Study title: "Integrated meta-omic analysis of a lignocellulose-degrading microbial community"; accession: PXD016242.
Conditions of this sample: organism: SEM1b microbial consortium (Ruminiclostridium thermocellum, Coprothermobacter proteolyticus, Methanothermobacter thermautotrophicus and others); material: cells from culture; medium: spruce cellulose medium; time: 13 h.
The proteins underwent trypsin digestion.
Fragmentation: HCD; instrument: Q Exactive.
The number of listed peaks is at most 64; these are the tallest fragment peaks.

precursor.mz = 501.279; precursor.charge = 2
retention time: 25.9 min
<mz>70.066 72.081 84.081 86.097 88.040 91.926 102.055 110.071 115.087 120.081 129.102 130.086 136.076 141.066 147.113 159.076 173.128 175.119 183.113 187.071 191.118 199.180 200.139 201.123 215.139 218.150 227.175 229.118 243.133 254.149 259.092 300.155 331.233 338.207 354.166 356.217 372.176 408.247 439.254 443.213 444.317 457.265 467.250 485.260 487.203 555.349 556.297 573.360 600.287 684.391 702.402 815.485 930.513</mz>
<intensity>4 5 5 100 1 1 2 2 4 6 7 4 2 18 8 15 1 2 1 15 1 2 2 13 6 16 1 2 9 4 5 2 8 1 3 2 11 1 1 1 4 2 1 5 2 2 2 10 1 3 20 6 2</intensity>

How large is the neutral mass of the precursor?
1000.543 Da, found by subtracting 1.00728 from the m/z and multiplying the difference by 2.

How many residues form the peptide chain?
9 residues in total.

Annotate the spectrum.
84.081: K-NH3 immonium; 86.097: L/I immonium; 88.040: D immonium; 102.055: E immonium; 129.102: y1-H2O; 130.086: y1-NH3; 147.113: y1; 159.076: a2; 187.071: b2; 199.180: internal-LI-CO; 200.139: y2-H2O; 201.123: y2-NH3; 215.139: internal-IE-CO; 218.150: y2; 227.175: internal-LI; 229.118: internal-DI; 243.133: internal-IE; 259.092: internal-EE; 300.155: b3; 331.233: y3; 338.207: internal-ELI-H2O; 354.166: internal-IEE-H2O; 356.217: internal-ELI; 372.176: internal-IEE; 408.247: y7 2+; 444.317: y4; 485.260: internal-IEEL; 487.203: internal-DIEE; 555.349: y5-H2O; 573.360: y5; 684.391: y6-H2O; 702.402: y6; 815.485: y7; 930.513: y8

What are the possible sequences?
ADIEELIAK [near certain]

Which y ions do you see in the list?
y1, y2, y3, y4, y5, y6, y7 and y8.

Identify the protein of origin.
6-phosphofructokinase 1 (Phosphofructokinase 1)(Phosphohexokinase 1) (ATP-PFK) (COPRO5265_0860, B5Y8V1, Coprothermobacter proteolyticus), residues 200 to 208.